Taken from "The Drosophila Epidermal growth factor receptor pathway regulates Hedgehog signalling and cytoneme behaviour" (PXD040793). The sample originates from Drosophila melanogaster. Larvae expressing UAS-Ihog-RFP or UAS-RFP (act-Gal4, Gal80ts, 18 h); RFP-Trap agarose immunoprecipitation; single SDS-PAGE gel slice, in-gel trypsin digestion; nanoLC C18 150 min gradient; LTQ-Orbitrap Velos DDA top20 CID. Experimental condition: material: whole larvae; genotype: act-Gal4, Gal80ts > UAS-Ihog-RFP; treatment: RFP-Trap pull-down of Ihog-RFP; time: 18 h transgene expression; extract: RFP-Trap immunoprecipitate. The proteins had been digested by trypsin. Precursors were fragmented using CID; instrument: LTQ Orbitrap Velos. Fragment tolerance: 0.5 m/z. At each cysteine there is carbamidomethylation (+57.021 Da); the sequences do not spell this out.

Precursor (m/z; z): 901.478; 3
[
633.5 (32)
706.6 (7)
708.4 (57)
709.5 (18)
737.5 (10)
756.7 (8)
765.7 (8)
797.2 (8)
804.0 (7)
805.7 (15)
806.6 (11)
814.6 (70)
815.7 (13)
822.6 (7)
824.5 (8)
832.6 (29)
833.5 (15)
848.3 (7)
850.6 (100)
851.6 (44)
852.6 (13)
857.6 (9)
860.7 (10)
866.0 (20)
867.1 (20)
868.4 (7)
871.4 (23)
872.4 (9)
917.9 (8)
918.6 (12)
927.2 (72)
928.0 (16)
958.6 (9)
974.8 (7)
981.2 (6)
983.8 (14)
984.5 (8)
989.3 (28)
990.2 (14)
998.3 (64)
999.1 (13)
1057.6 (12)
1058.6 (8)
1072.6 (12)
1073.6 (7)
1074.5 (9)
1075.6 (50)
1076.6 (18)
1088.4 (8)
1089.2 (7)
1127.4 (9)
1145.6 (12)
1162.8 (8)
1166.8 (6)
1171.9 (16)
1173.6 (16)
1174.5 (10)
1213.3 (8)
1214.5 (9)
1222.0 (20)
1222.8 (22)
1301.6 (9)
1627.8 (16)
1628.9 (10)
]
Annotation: y6 708.4; y7 +Y 871.4; y8 +S 958.6; y9 +N 1072.6; y10 +T 1173.6; y11 +Q 1301.6; y14 +PTQ 1627.8; y14^2 814.6; y16^2 +PQ 927.2; y17^2 +I 983.8; y20^2 +RPL 1166.8; b6 737.5; b7 +I 850.6; b9 +PQ 1075.6; b17^2 998.3; b20^2 +PSY 1171.9; y12-18^2 706.6; y16-18^2 917.9; b7-18 832.6; b9-18 1057.6; b20-18^2 1162.8; b21-18^2 1213.3; a7 822.6; b13^2 or y13^2 765.7; y6 13C 709.5; b7 13C 851.6; y7 13C 872.4; y9 13C 1073.6; b9 13C 1076.6; y10 13C 1174.5; y14 13C 1628.9
Top candidate: EIQRPLIPQPTQQTNSYPSYTKI, 0.99
Monoisotopic mass: 2701.4075 Da
Matched intensity: 65%
Bonds covered: 11 of 22
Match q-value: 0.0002
Precursor neutral mass: 2701.412 Da